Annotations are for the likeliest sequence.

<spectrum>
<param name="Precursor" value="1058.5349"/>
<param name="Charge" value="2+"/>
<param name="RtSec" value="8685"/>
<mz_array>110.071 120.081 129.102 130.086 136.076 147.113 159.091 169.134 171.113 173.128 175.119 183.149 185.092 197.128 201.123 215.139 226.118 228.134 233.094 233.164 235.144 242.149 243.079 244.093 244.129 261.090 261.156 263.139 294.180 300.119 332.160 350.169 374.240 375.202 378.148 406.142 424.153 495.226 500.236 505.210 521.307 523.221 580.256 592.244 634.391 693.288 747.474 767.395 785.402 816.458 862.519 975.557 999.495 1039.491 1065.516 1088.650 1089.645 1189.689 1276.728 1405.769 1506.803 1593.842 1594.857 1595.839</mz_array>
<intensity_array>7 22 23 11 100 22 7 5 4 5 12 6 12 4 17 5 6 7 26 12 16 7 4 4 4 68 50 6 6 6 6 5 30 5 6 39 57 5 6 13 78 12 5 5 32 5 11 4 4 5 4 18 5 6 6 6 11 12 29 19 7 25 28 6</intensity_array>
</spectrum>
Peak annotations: no ion series assigned
Putative peptide: no confident match
Measured neutral mass: 2115.055 Da

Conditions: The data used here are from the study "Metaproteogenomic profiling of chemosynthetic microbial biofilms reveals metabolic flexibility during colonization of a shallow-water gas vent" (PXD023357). The sample: organism: microbial mat metagenome (Epsilon- and Gammaproteobacteria); material: filamentous microbial biofilm; setting: shallow-water marine gas vent, about 3 m depth; extract: total protein, Laemmli buffer and urea, in-gel trypsin digest; method: label-free nanoLC-MS/MS, C18, Q Exactive HF, data-dependent acquisition. Protease: trypsin.